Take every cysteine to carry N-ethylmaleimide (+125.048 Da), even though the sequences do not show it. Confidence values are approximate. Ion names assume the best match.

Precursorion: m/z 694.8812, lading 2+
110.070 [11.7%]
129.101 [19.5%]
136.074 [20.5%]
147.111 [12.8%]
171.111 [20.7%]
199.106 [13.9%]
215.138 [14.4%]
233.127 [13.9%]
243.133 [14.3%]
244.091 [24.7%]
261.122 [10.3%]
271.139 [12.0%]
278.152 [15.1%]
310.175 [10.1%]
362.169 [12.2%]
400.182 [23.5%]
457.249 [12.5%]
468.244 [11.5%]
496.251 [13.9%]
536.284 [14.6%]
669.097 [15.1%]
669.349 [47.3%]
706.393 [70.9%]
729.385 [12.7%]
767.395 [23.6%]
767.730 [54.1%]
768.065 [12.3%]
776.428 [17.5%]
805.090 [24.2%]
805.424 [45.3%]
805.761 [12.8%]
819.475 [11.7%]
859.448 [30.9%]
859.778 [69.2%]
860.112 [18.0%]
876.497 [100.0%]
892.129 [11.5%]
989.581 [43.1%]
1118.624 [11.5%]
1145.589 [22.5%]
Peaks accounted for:
147.111: y1
310.175: y2
496.251: y3
706.393: y5
819.475: y6
876.497: y7
989.581: y8
1118.624: y9
271.139: b3
400.182: b4
129.101: a2
136.074: immonium Y
Suggested sequence: GVNEIGIPLWYK, probability 99%
Calculated mass: 1387.7500 Da; Error: -1.5 ppm; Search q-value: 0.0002; Order taken from the database: G1-N3, P8-L9

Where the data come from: The study covers Yarrowia lipolytica and Rhodotorula toruloides. Sample details: strain: IFO0880; material: cells; method: label-free data-dependent acquisition, Orbitrap Fusion Lumos. Proteins were subjected to digestion with trypsin. The fragments were produced by HCD.